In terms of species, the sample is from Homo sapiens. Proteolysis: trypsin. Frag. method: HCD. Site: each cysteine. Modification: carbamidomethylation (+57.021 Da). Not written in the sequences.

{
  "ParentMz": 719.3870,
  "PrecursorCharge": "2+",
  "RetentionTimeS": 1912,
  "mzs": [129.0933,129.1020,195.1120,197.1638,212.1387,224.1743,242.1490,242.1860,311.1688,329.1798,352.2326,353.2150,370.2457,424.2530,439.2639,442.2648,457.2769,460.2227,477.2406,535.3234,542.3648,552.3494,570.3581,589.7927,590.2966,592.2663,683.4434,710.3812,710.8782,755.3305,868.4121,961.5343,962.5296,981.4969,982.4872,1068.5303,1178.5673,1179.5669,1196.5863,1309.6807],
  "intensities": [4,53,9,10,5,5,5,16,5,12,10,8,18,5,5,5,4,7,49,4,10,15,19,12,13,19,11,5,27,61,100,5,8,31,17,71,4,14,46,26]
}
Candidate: KLQSIIYDSNTR
How sure: confident, 99%
Modifications: none
Elemental formula: C62H104N18O21
Theoretical neutral mass: 1436.7623 Da
Backbone bonds with an ion: 8 of 11
Protein match: MORC family CW-type zinc finger protein 1 (MORC1, Q86VD1)
Organism: Homo sapiens
Observed mass: 1436.759 Da
Stretches of unproven order: S9-R12
Annotation: b2-H2O (224.1743); int. LQ (242.1490); b2 (242.1860); int. LQS-H2O (311.1688); int. LQS (329.1798); b3-H2O (352.2326); b3-NH3 (353.2150); b3 (370.2457); b4-H2O (439.2639); int. LQSI (442.2648); b4 (457.2769); y4 (477.2406); a5 (542.3648); b5-H2O (552.3494); b5 (570.3581); y10-H2O(2+) (589.7927); y10-H2O(2+)+i (590.2966); y5 (592.2663); b6 (683.4434); precursor-H2O(2+) (710.3812); precursor-NH3(2+) (710.8782); y6 (755.3305); y7 (868.4121); b8 (961.5343); y8 (981.4969); y9 (1068.5303); y10-H2O (1178.5673); y10-NH3 (1179.5669); y10 (1196.5863); y11 (1309.6807)